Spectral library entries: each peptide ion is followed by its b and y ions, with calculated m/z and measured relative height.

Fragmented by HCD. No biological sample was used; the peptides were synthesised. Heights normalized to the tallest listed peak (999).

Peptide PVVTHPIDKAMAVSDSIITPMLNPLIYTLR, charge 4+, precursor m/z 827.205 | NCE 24
peak(175.119, 43)(y(1)) peak(197.128, 43)(b(2)) peak(296.197, 22)(b(3))
peak(389.251, 76)(y(3)) peak(438.271, 402)(y(7)²⁺) peak(495.293, 119)(y(8)²⁺)
peak(529.803, 22)(b(10)²⁺) peak(534.303, 76)(b(5)) peak(550.284, 54)(b(16)³⁺)
peak(551.835, 33)(y(9)²⁺) peak(552.314, 282)(y(4)) peak(587.978, 109)(b(17)³⁺)
peak(625.673, 109)(b(18)³⁺) peak(630.842, 87)(b(12)²⁺) peak(659.356, 434)(b(19)³⁺)
peak(665.398, 206)(y(5)) peak(665.881, 815)(y(11)²⁺) peak(680.376, 141)(b(13)²⁺)
peak(691.706, 65)(b(20)³⁺) peak(716.405, 217)(y(12)²⁺) peak(723.892, 43)(b(14)²⁺)
peak(735.387, 54)(b(21)³⁺) peak(773.081, 43)(b(22)³⁺) peak(778.482, 98)(y(6))
peak(781.406, 326)(b(15)²⁺) peak(811.096, 54)(b(23)³⁺) peak(824.922, 250)(b(16)²⁺)
peak(843.447, 22)(b(24)³⁺) peak(859.467, 54)(b(8)) peak(875.535, 999)(y(7))
peak(881.464, 565)(b(17)²⁺) peak(938.006, 467)(b(18)²⁺) peak(988.530, 836)(b(19)²⁺)
peak(1102.576, 337)(b(21)²⁺) peak(1159.118, 109)(b(22)²⁺) peak(1160.126, 87)(y(21)²⁺)
peak(1189.640, 33)(b(11)) peak(1216.140, 185)(b(23)²⁺) peak(1233.702, 43)(y(10))
peak(1330.755, 445)(y(11)) peak(1359.745, 22)(b(13)) peak(1431.803, 76)(y(12))

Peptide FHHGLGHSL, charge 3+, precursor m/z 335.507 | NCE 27
peak(110.071, 999)(Imm-H) peak(132.102, 190)(y(1)) peak(211.600, 120)(b(3)²⁺)
peak(219.134, 240)(y(2)) peak(240.111, 20)(b(4)²⁺) peak(263.653, 10)(y(5)²⁺)
peak(285.135, 370)(b(2)) peak(325.164, 20)(b(6)²⁺) peak(356.193, 50)(y(3))
peak(360.693, 160)(y(7)²⁺) peak(393.693, 120)(b(7)²⁺) peak(413.214, 160)(y(4))
peak(422.194, 100)(b(3)) peak(429.222, 160)(y(8)²⁺) peak(437.209, 50)(b(8)²⁺)
peak(479.215, 50)(b(4)) peak(526.298, 20)(y(5)) peak(583.320, 150)(y(6))
peak(592.299, 20)(b(5)) peak(649.320, 130)(b(6)) peak(720.379, 110)(y(7))

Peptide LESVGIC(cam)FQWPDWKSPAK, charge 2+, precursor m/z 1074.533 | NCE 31
peak(147.113, 70)(y(1)) peak(218.150, 40)(y(2)) peak(243.134, 230)(b(2))
peak(315.203, 440)(y(3)) peak(330.166, 270)(b(3)) peak(402.235, 420)(y(4))
peak(486.256, 130)(b(5)) peak(599.340, 50)(b(6)) peak(716.409, 340)(y(6))
peak(759.371, 20)(b(7)) peak(775.366, 110)(y(12)²⁺) peak(831.436, 50)(y(7))
peak(831.909, 40)(y(13)²⁺) peak(860.419, 180)(y(14)²⁺) peak(906.439, 20)(b(8))
peak(909.953, 80)(y(15)²⁺) peak(928.489, 999)(y(8)) peak(953.469, 160)(y(16)²⁺)
peak(1017.991, 20)(y(17)²⁺) peak(1034.498, 50)(b(9)) peak(1114.568, 370)(y(9))
peak(1220.577, 60)(b(10)) peak(1242.627, 110)(y(10)) peak(1389.695, 170)(y(11))
peak(1549.726, 210)(y(12)) peak(1719.831, 20)(y(14))

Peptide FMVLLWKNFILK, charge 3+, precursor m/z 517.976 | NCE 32
peak(147.113, 649)(y(1)) peak(260.197, 460)(y(2)) peak(279.116, 500)(b(2))
peak(378.185, 200)(b(3)) peak(474.787, 410)(y(7)²⁺) peak(520.349, 120)(y(4))
peak(531.329, 599)(y(8)²⁺) peak(587.871, 789)(y(9)²⁺) peak(634.392, 320)(y(5))
peak(637.405, 999)(y(10)²⁺) peak(702.925, 779)(y(11)²⁺) peak(762.487, 599)(y(6))
peak(948.567, 959)(y(7)) peak(1032.570, 70)(b(8)) peak(1061.651, 500)(y(8))
peak(1174.735, 160)(y(9))

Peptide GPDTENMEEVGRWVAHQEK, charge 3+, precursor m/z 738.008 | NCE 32
peak(147.113, 210)(y(1)) peak(155.081, 519)(b(2)) peak(270.108, 749)(b(3))
peak(276.155, 140)(y(2)) peak(371.156, 220)(b(4)) peak(404.214, 260)(y(3))
peak(500.199, 40)(b(5)) peak(541.273, 330)(y(4)) peak(555.794, 200)(y(9)²⁺)
peak(605.328, 240)(y(10)²⁺) peak(612.310, 300)(y(5)) peak(669.849, 200)(y(11)²⁺)
peak(711.378, 90)(y(6)) peak(734.371, 420)(y(12)²⁺) peak(799.891, 380)(y(13)²⁺)
peak(856.912, 999)(y(14)²⁺) peak(897.458, 100)(y(7)) peak(904.905, 40)(b(16)²⁺)
peak(921.434, 709)(y(15)²⁺) peak(971.957, 849)(y(16)²⁺) peak(1029.471, 949)(y(17)²⁺)
peak(1110.580, 100)(y(9)) peak(1209.649, 40)(y(10))

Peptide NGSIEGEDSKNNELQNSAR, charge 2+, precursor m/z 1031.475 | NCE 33
peak(172.072, 333)(b(2)) peak(175.119, 266)(y(1)) peak(246.156, 133)(y(2))
peak(259.104, 599)(b(3)) peak(333.188, 266)(y(3)) peak(372.188, 133)(b(4))
peak(447.231, 466)(y(4)) peak(501.230, 133)(b(5)) peak(558.252, 133)(b(6))
peak(575.290, 599)(y(5)) peak(630.818, 200)(y(11)²⁺) peak(687.294, 133)(b(7))
peak(688.374, 533)(y(6)) peak(781.364, 666)(y(14)²⁺) peak(802.321, 200)(b(8))
peak(817.416, 266)(y(7)) peak(845.885, 533)(y(15)²⁺) peak(902.427, 400)(y(16)²⁺)
peak(931.459, 466)(y(8)) peak(945.943, 266)(y(17)²⁺) peak(974.454, 333)(y(18)²⁺)
peak(1045.502, 999)(y(9)) peak(1131.491, 67)(b(11)) peak(1173.597, 400)(y(10))
peak(1260.629, 799)(y(11)) peak(1375.656, 400)(y(12)) peak(1504.699, 67)(y(13))
peak(1561.720, 466)(y(14)) peak(1690.763, 133)(y(15))

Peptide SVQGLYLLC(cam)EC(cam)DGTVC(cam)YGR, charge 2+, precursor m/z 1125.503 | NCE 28
peak(175.119, 40)(y(1)) peak(187.108, 60)(b(2)) peak(232.140, 230)(y(2))
peak(315.166, 80)(b(3)) peak(372.188, 260)(b(4)) peak(395.204, 180)(y(3))
peak(485.272, 220)(b(5)) peak(555.234, 509)(y(4)) peak(648.335, 210)(b(6))
peak(654.303, 170)(y(5)) peak(745.297, 20)(y(12)²⁺) peak(755.350, 70)(y(6))
peak(761.419, 190)(b(7)) peak(812.372, 320)(y(7)) peak(874.503, 150)(b(8))
peak(883.371, 90)(y(14)²⁺) peak(927.399, 160)(y(8)) peak(968.424, 20)(y(16)²⁺)
peak(1032.453, 200)(y(17)²⁺) peak(1034.534, 60)(b(9)) peak(1087.430, 290)(y(9))
peak(1163.577, 20)(b(10)) peak(1216.472, 350)(y(10)) peak(1376.503, 999)(y(11))
peak(1489.587, 539)(y(12)) peak(1602.671, 270)(y(13)) peak(1765.734, 140)(y(14))

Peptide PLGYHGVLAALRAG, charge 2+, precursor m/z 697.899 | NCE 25
peak(211.144, 200)(b(2)) peak(268.166, 260)(b(3)) peak(303.178, 110)(y(3))
peak(416.262, 100)(y(4)) peak(431.229, 350)(b(4)) peak(482.788, 470)(y(10)²⁺)
peak(487.299, 190)(y(5)) peak(558.336, 290)(y(6)) peak(564.320, 150)(y(11)²⁺)
peak(568.288, 609)(b(5)) peak(592.830, 999)(y(12)²⁺) peak(624.864, 310)(b(12)²⁺)
peak(625.309, 90)(b(6)) peak(649.372, 480)(y(13)²⁺) peak(660.383, 200)(b(13)²⁺)
peak(671.420, 420)(y(7)) peak(724.378, 270)(b(7)) peak(770.488, 160)(y(8))
peak(827.510, 849)(y(9)) peak(837.462, 140)(b(8)) peak(908.499, 90)(b(9))
peak(964.569, 589)(y(10)) peak(979.536, 60)(b(10)) peak(1092.620, 30)(b(11))
peak(1127.632, 60)(y(11)) peak(1184.653, 200)(y(12))

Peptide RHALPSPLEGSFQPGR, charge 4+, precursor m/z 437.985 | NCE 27
peak(165.100, 90)(y(3)²⁺) peak(175.119, 80)(y(1)) peak(183.106, 20)(b(3)²⁺)
peak(232.140, 50)(y(2)) peak(239.648, 60)(b(4)²⁺) peak(288.174, 20)(b(5)²⁺)
peak(294.167, 30)(b(2)) peak(302.664, 40)(y(5)²⁺) peak(329.193, 999)(y(3))
peak(331.690, 170)(b(6)²⁺) peak(334.522, 20)(b(9)³⁺) peak(353.530, 20)(b(10)³⁺)
peak(365.204, 140)(b(3)) peak(380.217, 90)(b(7)²⁺) peak(436.759, 140)(b(8)²⁺)
peak(457.252, 240)(y(4)) peak(478.288, 390)(b(4)) peak(501.280, 140)(b(9)²⁺)
peak(529.791, 160)(b(10)²⁺) peak(544.280, 40)(y(10)²⁺) peak(573.307, 120)(b(11)²⁺)
peak(575.341, 10)(b(5)) peak(604.320, 140)(y(5)) peak(646.841, 10)(b(12)²⁺)
peak(662.373, 220)(b(6)) peak(691.352, 50)(y(6)) peak(748.374, 150)(y(7))
peak(872.510, 50)(b(8)) peak(877.416, 60)(y(8)) peak(1001.553, 10)(b(9))
peak(1145.606, 10)(b(11))

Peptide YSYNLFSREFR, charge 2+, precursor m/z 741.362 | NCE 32
peak(175.119, 340)(y(1)) peak(251.103, 160)(b(2)) peak(322.187, 999)(y(2))
peak(414.166, 20)(b(3)) peak(421.219, 20)(y(6)²⁺) peak(451.230, 60)(y(3))
peak(477.761, 50)(y(7)²⁺) peak(528.209, 70)(b(4)) peak(534.783, 50)(y(8)²⁺)
peak(607.331, 20)(y(4)) peak(616.315, 120)(y(9)²⁺) peak(641.293, 50)(b(5))
peak(659.831, 120)(y(10)²⁺) peak(694.363, 40)(y(5)) peak(788.361, 10)(b(6))
peak(841.432, 50)(y(6)) peak(954.516, 20)(y(7)) peak(1031.495, 70)(b(8))
peak(1068.558, 20)(y(8)) peak(1160.537, 350)(b(9)) peak(1307.605, 90)(b(10))

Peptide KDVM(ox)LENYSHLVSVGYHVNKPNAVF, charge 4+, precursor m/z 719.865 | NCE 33
peak(166.086, 999)(y(1)) peak(244.129, 287)(b(2)) peak(265.155, 212)(y(2))
peak(343.198, 182)(b(3)) peak(395.216, 30)(y(7)²⁺) peak(490.233, 91)(b(4))
peak(505.237, 136)(b(8)²⁺) peak(513.280, 91)(y(9)²⁺) peak(547.287, 227)(y(5))
peak(617.282, 651)(b(10)²⁺) peak(623.322, 45)(y(11)²⁺) peak(672.857, 45)(y(12)²⁺)
peak(673.824, 409)(b(11)²⁺) peak(716.373, 106)(y(13)²⁺) peak(723.358, 318)(b(12)²⁺)
peak(732.360, 136)(b(6)) peak(734.693, 91)(b(19)³⁺) peak(765.907, 91)(y(14)²⁺)
peak(766.874, 197)(b(13)²⁺) peak(777.391, 91)(b(20)³⁺) peak(789.425, 151)(y(7))
peak(796.410, 76)(y(21)³⁺) peak(844.919, 257)(b(15)²⁺) peak(845.421, 242)(y(22)³⁺)
peak(846.403, 227)(b(7)) peak(888.494, 151)(y(8)) peak(926.451, 151)(b(16)²⁺)
peak(994.980, 61)(b(17)²⁺) peak(1009.466, 136)(b(8)) peak(1025.553, 76)(y(9))
peak(1096.498, 182)(b(9))

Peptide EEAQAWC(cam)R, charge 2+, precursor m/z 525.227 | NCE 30
peak(175.119, 230)(y(1)) peak(259.092, 220)(b(2)) peak(330.130, 50)(b(3))
peak(335.150, 370)(y(2)) peak(360.666, 30)(y(5)²⁺) peak(396.185, 30)(y(6)²⁺)
peak(521.229, 679)(y(3)) peak(529.225, 20)(b(5)) peak(592.266, 999)(y(4))
peak(720.325, 290)(y(5)) peak(791.362, 490)(y(6)) peak(920.404, 20)(y(7))

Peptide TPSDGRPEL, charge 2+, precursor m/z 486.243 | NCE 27
peak(132.102, 30)(y(1)) peak(199.108, 140)(b(2)) peak(286.140, 20)(b(3))
peak(358.197, 30)(y(3)) peak(387.193, 20)(y(7)²⁺) peak(401.167, 20)(b(4))
peak(420.696, 40)(b(8)²⁺) peak(435.719, 999)(y(8)²⁺) peak(571.320, 150)(y(5))
peak(614.289, 20)(b(6)) peak(686.347, 150)(y(6)) peak(773.379, 539)(y(7))
peak(870.432, 90)(y(8))

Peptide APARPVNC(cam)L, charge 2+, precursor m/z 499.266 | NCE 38
peak(132.102, 200)(y(1)) peak(169.097, 270)(b(2)) peak(240.134, 50)(b(3))
peak(292.133, 390)(y(2)) peak(353.703, 50)(b(7)²⁺) peak(396.235, 400)(b(4))
peak(406.175, 50)(y(3)) peak(463.747, 20)(y(8)²⁺) peak(592.357, 310)(b(6))
peak(602.297, 100)(y(5)) peak(706.399, 999)(b(7)) peak(758.398, 130)(y(6))
peak(829.435, 649)(y(7)) peak(866.430, 70)(b(8)) peak(926.488, 300)(y(8))